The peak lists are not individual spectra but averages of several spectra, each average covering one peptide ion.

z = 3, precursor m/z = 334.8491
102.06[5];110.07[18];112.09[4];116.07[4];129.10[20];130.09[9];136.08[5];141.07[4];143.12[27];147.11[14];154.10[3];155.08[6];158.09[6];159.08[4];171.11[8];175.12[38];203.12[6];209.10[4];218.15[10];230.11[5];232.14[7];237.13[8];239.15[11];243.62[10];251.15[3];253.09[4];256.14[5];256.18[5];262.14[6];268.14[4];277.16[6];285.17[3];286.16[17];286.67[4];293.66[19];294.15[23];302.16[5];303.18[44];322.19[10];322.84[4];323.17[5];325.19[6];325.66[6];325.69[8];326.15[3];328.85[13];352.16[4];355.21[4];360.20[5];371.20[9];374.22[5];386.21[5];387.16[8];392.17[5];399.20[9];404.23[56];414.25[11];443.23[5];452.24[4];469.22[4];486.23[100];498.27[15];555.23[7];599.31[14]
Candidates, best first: {"VRDDLTQR": "99%"}
Modified residues: none
Formula: C40H71N15O15
Matched intensity: 48%
Marked peaks:
112.09  imm(R-NH3)
158.09  y1-NH3
175.12  y1
230.11  TQ internal
239.15  b2-NH3
243.62  b4(2+)
256.18  b2
285.17  y2-H2O
303.18  y2
328.85  prec-H2O(3+)
371.20  b3
386.21  y3-H2O
387.16  RDD internal
404.23  y3
443.23  y7-H2O(2+)
452.24  y7(2+)
486.23  b4
599.31  b5

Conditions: The sample derives from Escherichia coli. Fragmentation: HCD.